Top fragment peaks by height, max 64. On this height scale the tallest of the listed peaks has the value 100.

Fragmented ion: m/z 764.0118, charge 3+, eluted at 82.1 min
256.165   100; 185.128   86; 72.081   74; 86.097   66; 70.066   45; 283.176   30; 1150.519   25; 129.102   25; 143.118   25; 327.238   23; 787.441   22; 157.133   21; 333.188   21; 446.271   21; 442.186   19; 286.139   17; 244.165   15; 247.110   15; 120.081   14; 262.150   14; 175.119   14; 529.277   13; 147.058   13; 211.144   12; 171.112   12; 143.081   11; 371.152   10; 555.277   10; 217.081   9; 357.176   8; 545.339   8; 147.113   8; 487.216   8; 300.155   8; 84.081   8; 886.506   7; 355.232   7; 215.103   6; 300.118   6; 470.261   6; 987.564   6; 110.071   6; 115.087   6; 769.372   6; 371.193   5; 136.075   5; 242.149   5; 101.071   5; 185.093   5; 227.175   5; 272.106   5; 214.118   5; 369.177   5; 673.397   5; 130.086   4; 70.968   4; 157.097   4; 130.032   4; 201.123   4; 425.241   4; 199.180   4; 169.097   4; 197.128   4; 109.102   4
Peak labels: 147.113 (y1 +K); 244.165 (y2 +P); 1150.519 (y10); 143.081 (b2 +AA); 214.118 (b3 +A); 129.102 (y1-18); 130.086 (y1-17); 115.087 (a2); 70.066 (immonium P); 72.081 (immonium V); 84.081 (immonium K-17); 101.071 (immonium Q); 120.081 (immonium F)
Sequence: AAANFFSASC(pam)VPC(pam)ADQSSFPK, 90%
PTMs: propionamide on C10 and propionamide on C13
Chemical formula: C100H148N26O32S2
Explained intensity: 25%
Bond coverage: 5 of 20
Protein's organism: Bos taurus
Measured neutral mass: 2289.014 Da
Probably co-isolated: LAAVDATVNQVLASR (2+), giving 175.119 (y1); 185.128 (b2); 256.165 (b3); 262.150 (y2); 333.188 (y3); 355.232 (b4); 446.271 (y4); 470.261 (b5); 545.339 (y5); 673.397 (y6); 787.441 (y7); 886.506 (y8)

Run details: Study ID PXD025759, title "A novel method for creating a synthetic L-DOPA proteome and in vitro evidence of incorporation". The biological source of the sample is Homo sapiens. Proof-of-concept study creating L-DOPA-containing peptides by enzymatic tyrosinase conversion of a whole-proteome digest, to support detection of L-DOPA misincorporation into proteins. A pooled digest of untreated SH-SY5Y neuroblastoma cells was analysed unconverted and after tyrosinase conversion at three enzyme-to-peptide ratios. Conditions of this sample: strain: SH-SY5Y; material: cell lysate tryptic digest (pooled, untreated cells); treatment: none (unconverted control digest); dose: none. Proteins were proteolysed with trypsin. For these measurements the instrument was Q Exactive.